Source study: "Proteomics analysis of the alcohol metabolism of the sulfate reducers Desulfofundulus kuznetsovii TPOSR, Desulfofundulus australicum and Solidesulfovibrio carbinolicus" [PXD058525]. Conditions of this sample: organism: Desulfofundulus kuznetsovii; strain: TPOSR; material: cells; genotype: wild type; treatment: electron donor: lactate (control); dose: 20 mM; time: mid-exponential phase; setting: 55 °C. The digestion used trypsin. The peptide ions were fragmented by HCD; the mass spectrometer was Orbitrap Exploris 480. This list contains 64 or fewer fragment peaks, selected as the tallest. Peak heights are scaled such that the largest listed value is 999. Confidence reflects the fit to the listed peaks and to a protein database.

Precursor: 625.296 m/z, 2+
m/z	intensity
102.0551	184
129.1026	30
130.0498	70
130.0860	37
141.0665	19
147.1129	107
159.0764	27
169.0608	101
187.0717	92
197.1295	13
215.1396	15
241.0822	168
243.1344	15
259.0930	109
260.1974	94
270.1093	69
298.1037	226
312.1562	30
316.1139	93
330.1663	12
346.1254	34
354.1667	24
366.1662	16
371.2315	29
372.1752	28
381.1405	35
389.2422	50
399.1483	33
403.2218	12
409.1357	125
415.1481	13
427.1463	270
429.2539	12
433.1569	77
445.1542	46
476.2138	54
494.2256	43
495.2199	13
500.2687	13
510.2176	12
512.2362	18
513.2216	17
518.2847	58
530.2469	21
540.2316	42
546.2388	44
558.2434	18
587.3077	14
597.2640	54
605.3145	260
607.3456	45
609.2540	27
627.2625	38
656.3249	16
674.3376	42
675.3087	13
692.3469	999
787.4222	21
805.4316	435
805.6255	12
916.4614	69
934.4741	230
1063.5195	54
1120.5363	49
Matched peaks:
147.1129,y1
260.1974,y2
389.2422,y3
518.2847,y4
605.3145,y5
692.3469,y6
805.4316,y7
403.2218,y7^2+
934.4741,y8
1063.5195,y9
1120.5363,y10
187.0717,b2
316.1139,b3
445.1542,b4
558.2434,b5
129.1026,y1-H2O
130.0860,y1-NH3
371.2315,y3-H2O
500.2687,y4-H2O
587.3077,y5-H2O
674.3376,y6-H2O
787.4222,y7-H2O
916.4614,y8-H2O
169.0608,b2-H2O
298.1037,b3-H2O
427.1463,b4-H2O
540.2316,b5-H2O
627.2625,b6-H2O
102.0551,a1
159.0764,a2
530.2469,a5
215.1396,int. EL-CO
241.0822,int. EE-H2O
243.1344,int. EL
259.0930,int. EE
312.1562,int. ELS-H2O
330.1663,int. ELS
346.1254,int. SEE
354.1667,int. EEL-H2O
372.1752,int. EEL
433.1569,int. SSEE
ID: EGEELSSEEIK (prob. 99%)
PTMs: none; Matched intensity: 85%; Backbone bonds with an ion: 10 of 10; Neutral mass: 1248.577 Da; Peptide ends: one end was not made by the enzyme; Residues whose order the peaks leave open: none